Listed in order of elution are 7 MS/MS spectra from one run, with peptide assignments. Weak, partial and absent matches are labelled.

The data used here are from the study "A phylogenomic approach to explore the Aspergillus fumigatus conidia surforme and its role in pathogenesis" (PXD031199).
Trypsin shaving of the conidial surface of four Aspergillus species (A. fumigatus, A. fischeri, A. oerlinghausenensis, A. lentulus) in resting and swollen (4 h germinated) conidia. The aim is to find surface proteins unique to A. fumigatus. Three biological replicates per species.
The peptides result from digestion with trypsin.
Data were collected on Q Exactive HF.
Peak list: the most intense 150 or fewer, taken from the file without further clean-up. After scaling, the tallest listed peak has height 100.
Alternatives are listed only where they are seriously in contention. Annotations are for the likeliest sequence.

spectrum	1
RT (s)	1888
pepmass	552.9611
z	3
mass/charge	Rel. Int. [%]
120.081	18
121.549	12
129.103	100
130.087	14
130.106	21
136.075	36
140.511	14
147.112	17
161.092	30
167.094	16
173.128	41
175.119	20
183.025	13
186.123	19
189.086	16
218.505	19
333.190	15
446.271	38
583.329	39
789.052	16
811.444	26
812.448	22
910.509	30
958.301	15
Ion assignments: 161.092: a(2), 175.119: y(1), 189.086: b(2), 333.190: y(3), 446.271: y(4), 583.329: y(5), 811.444: y(7), 812.448: y(7)+i, 910.509: y(8)
Sequence: TSNTGTGKVEVHLASR (prob. 90%)
Modifications: none
Formula: C68H117N23O25
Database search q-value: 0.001

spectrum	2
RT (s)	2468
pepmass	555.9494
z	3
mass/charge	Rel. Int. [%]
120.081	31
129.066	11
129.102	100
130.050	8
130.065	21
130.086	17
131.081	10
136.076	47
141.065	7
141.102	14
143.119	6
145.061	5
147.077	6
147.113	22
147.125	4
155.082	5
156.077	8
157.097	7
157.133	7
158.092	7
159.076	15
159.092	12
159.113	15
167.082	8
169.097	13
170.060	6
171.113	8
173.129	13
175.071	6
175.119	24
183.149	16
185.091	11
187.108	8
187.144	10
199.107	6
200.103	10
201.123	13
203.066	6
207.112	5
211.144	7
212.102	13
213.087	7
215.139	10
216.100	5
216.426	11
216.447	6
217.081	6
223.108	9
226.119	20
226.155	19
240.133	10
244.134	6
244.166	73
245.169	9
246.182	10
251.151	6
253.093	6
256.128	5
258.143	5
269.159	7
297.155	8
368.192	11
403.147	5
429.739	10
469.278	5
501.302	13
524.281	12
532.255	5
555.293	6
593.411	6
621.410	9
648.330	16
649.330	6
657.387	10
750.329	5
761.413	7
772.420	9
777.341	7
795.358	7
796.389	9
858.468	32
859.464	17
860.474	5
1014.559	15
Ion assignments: 129.102: y(1)-H2O, 130.086: y(1)-NH3, 131.081: a(2), 136.076: immonium Y, 141.065: b(2)-H2O, 147.113: y(1), 159.076: b(2), 226.155: y(2)-H2O, 240.133: internal SGI-H2O, 244.166: y(2), 245.169: y(2)+i, 251.151: y(5)^2, 258.143: internal SGI, 403.147: b(4), 501.302: y(5), 657.387: y(7), 772.420: y(8), 777.341: b(7)-H2O, 795.358: b(7)
Sequence: ASDEKYTVDGVSGIPK (prob. 99%)
Modifications: none
Formula: C72H116N18O27
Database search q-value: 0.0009

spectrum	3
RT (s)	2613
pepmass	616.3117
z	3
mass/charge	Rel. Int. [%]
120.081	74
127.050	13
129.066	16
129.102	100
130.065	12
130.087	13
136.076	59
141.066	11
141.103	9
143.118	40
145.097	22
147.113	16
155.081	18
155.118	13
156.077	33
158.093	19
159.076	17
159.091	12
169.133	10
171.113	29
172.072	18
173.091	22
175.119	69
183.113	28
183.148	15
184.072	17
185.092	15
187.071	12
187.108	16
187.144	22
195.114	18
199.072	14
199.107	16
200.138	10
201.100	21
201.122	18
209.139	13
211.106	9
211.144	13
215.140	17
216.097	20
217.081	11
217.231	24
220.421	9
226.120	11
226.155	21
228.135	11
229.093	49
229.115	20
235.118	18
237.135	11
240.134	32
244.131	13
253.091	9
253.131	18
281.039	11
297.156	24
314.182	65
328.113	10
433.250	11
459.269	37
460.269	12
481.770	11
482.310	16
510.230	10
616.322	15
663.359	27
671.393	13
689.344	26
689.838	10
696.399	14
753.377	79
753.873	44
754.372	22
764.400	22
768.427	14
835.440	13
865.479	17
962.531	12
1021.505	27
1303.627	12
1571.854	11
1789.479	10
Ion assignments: 120.081: immonium F, 158.093: y(1)-NH3, 172.072: b(3), 175.119: y(1), 201.100: a(4), 228.135: internal GGI, 229.093: b(4), 459.269: y(5), 460.269: y(5)+i, 663.359: y(7), 689.344: y(14)^2, 753.377: y(16)^2, 753.873: y(16)^2+i, 754.372: y(16)^2+2i, 764.400: y(8), 835.440: y(9), 1021.505: y(11)
Sequence: GGGGIGAAERGEATGFGGGLR (prob. 50%); or GGGGIGAAERGEATGFGGGIR (prob. 50%)
These differ only by I and L, which have the same mass.

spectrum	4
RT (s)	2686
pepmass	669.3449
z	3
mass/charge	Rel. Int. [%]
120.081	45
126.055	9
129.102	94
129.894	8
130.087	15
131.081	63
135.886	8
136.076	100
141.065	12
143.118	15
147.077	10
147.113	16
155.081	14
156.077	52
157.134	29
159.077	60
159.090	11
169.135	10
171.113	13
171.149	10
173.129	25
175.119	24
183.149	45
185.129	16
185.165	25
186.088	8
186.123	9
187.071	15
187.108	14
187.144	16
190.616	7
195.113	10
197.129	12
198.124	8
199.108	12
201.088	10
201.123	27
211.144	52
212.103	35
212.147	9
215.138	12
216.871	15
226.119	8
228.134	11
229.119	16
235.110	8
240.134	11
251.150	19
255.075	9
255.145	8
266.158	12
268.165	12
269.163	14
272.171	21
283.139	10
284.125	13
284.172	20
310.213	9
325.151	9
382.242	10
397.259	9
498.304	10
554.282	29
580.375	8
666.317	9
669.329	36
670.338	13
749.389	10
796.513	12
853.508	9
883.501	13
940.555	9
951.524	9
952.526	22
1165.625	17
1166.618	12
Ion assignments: 129.102: y(1)-H2O, 130.087: y(1)-NH3, 131.081: a(2), 141.065: b(2)-H2O, 147.113: y(1), 159.077: b(2), 190.616: y(3)-NH3^2, 284.172: y(2), 397.259: y(3), 498.304: y(4), 883.501: y(8), 1165.625: y(11), 1166.618: y(11)+i
Sequence: SAEPLVEDPNAGTNLTLHK (prob. 90%)
Modifications: none
Formula: C86H140N24O31
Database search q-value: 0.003

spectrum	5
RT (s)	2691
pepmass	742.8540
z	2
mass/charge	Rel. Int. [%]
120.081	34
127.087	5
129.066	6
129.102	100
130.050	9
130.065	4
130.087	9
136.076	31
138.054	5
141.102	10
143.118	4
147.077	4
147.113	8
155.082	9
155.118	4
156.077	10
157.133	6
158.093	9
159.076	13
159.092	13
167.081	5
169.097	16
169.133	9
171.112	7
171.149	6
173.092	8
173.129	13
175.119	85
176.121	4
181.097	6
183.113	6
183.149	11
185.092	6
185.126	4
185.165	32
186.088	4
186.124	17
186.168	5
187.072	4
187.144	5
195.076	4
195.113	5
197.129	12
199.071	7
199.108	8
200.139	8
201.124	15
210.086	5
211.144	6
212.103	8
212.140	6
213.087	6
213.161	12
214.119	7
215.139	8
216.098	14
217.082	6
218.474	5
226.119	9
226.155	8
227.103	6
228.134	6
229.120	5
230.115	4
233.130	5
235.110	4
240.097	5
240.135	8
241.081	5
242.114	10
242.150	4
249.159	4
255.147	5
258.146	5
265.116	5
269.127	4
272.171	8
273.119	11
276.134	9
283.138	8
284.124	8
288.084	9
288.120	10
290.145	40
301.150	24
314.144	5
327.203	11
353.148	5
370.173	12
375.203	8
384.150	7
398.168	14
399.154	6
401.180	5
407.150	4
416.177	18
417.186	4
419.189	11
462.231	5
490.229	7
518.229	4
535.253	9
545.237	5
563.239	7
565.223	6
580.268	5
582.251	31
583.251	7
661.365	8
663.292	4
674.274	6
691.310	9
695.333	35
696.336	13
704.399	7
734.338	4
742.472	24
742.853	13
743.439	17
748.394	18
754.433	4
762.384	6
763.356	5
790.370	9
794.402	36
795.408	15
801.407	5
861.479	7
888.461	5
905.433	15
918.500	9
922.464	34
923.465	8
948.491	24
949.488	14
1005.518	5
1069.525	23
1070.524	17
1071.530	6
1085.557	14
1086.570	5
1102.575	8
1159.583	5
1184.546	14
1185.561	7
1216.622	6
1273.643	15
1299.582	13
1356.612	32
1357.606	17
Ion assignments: 120.081: immonium F, 136.076: immonium Y, 158.093: y(1)-NH3, 169.097: b(2)-NH3, 175.119: y(1), 176.121: y(1)+i, 185.165: internal VI-CO, 186.124: b(2), 186.168: internal VI-CO+i, 200.139: internal QV-CO, 213.161: internal VI, 228.134: internal QV, 273.119: y(2)-NH3, 276.134: internal FQ, 283.138: b(3)-H2O, 284.124: b(3)-NH3, 288.084: internal GDD, 290.145: y(2), 301.150: b(3), 375.203: internal FQV, 398.168: b(4)-H2O, 399.154: b(4)-NH3, 401.180: y(3)-H2O, 416.177: b(4), 419.189: y(3), 490.229: internal DFQV, 535.253: a(5), 545.237: b(5)-H2O, 563.239: b(5), 565.223: y(4)-NH3, 582.251: y(4), 583.251: y(4)+i, 674.274: b(6)-NH3, 691.310: b(6), 695.333: y(5), 696.336: y(5)+i, 734.338: precursor-NH3^2, 742.853: precursor^2, 790.370: b(7), 794.402: y(6), 795.408: y(6)+i, 905.433: y(7)-NH3, 922.464: y(7), 923.465: y(7)+i, 1069.525: y(8), 1070.524: y(8)+i, 1071.530: y(8)+2i, 1184.546: y(9), 1299.582: y(10), 1356.612: y(11), 1357.606: y(11)+i
Sequence: KGDDFQVIYEDR (prob. 99%)
Modifications: none
Formula: C65H97N17O23
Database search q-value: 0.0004

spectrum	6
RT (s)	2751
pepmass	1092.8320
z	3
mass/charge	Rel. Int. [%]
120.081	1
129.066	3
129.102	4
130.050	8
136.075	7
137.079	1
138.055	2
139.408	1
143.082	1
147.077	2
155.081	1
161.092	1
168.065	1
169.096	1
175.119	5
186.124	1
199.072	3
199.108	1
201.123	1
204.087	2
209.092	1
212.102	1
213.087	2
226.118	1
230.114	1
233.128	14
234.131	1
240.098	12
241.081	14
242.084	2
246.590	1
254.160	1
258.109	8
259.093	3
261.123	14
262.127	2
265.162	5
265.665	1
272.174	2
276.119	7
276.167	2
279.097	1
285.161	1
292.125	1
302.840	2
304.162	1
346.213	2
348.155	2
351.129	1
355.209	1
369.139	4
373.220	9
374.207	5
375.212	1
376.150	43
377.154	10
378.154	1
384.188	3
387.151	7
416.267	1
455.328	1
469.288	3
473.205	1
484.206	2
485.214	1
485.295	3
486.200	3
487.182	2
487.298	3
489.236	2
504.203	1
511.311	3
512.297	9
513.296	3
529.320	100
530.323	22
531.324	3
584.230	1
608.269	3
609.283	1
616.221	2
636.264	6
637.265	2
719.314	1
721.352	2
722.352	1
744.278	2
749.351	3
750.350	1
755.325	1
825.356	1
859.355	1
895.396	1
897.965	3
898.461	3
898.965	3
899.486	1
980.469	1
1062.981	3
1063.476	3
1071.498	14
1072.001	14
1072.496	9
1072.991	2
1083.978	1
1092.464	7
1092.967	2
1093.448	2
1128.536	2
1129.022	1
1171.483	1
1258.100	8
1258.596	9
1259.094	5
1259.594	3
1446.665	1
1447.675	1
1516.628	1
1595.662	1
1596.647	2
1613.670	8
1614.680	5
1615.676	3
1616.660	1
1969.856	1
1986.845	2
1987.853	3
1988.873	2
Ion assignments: 129.066: internal AG, 130.050: b(1), 136.075: immonium Y, 137.079: immonium Y+i, 143.082: internal AA, 155.081: internal GP, 175.119: y(1), 212.102: internal ASA-H2O, 213.087: internal DP, 226.118: internal QP, 230.114: internal ASA, 233.128: internal PY-CO, 234.131: internal PY-CO+i, 240.098: internal EQ-H2O, 241.081: b(2)-H2O, 242.084: b(2)-H2O+i, 254.160: internal PR, 258.109: internal EQ, 259.093: b(2), 261.123: internal PY, 262.127: internal PY+i, 265.162: y(4)^2, 265.665: y(4)^2+i, 276.167: y(2), 279.097: internal YD, 355.209: internal PRT, 369.139: b(3)-H2O, 374.207: internal PYI, 375.212: internal PYI+i, 376.150: internal PYD, 377.154: internal PYD+i, 378.154: internal PYD+2i, 387.151: b(3), 473.205: internal PYDP, 484.206: b(4), 485.214: b(4)+i, 489.236: internal DPYI, 511.311: y(4)-H2O, 512.297: y(4)-NH3, 513.296: y(4)-NH3+i, 529.320: y(4), 530.323: y(4)+i, 531.324: y(4)+2i, 636.264: internal PYDPY, 637.265: internal PYDPY+i, 744.278: b(6)-H2O, 749.351: internal PYDPYI, 750.350: internal PYDPYI+i, 1062.981: y(23)-NH3^2, 1063.476: y(23)-NH3^2+i, 1071.498: y(23)^2, 1072.001: y(23)^2+i, 1072.496: y(23)^2+2i, 1072.991: y(23)^2+3i, 1258.100: y(26)^2, 1258.596: y(26)^2+i, 1259.094: y(26)^2+2i, 1259.594: y(26)^2+3i
Sequence: (+42.01)-SEQPYDPYIPSGSNGPSASAGSAAQNGDPRTR (prob. 90%)
Modifications: acetylation on the N-terminus
Formula: C136H206N42O53
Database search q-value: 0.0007

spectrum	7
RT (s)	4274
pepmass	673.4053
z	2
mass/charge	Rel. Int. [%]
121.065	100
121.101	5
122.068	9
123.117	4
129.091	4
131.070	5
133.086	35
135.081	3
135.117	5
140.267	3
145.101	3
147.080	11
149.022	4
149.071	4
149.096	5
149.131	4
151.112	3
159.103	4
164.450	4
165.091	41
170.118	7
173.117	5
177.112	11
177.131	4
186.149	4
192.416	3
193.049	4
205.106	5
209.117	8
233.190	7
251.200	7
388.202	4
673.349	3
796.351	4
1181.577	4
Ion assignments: no ion series assigned
Sequence: no peptide assigned